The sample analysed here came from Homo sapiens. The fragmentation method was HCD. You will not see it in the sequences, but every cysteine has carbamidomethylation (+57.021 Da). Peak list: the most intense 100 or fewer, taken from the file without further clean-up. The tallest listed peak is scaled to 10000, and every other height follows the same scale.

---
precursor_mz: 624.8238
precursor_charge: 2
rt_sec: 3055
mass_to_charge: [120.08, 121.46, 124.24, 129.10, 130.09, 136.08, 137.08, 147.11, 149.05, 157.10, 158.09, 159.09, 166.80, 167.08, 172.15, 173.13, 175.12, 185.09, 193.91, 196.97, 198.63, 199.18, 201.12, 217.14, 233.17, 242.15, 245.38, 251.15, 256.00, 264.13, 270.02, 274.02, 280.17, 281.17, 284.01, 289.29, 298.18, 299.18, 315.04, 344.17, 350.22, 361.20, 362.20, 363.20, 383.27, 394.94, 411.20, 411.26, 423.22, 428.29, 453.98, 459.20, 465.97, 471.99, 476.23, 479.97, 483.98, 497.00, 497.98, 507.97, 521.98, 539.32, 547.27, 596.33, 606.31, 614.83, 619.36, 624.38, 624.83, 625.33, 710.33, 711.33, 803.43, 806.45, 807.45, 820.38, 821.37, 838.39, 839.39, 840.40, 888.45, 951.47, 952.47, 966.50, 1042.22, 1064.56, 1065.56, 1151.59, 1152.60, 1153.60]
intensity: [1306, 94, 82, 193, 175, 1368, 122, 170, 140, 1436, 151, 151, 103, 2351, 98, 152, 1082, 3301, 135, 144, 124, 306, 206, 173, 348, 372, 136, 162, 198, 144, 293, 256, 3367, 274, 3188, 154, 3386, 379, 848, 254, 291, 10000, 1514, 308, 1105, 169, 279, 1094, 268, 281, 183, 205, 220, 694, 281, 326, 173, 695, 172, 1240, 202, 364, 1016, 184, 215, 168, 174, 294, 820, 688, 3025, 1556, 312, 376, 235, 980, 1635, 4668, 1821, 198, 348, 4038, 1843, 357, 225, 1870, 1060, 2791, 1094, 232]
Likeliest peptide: PSLLQYADWR
Confidence in the match: high
Formula: C58H85N15O16
Share of listed intensity explained: 79%
Protein match: 1-aminocyclopropane-1-carboxylate synthase-like protein 1 (ACCS, Q96QU6)
Taxon: Homo sapiens
Residues the ladder does not order: none
Fragment annotation: 136.08 imm. Y, 137.08 imm. Y M+1, 157.10 a2, 158.09 y1-NH3, 159.09 imm. W, 167.08 b2-H2O, 173.13 internal SL-CO, 175.12 y1, 185.09 b2, 201.12 internal SL, 242.15 internal LQ, 280.17 b3-H2O, 281.17 b3-H2O M+1, 298.18 b3, 299.18 b3 M+1, 344.17 y2-NH3, 361.20 y2, 362.20 y2 M+1, 363.20 y2 M+2, 383.27 a4, 411.26 b4, 459.20 y3-NH3, 476.23 y3, 539.32 b5, 547.27 y4, 624.83 prec(2+), 625.33 prec(2+) M+1, 710.33 y5, 711.33 y5 M+1, 820.38 y6-H2O, 821.37 y6-NH3, 838.39 y6, 839.39 y6 M+1, 840.40 y6 M+2, 888.45 b8, 951.47 y7, 952.47 y7 M+1, 1064.56 y8, 1065.56 y8 M+1, 1151.59 y9, 1152.60 y9 M+1, 1153.60 y9 M+2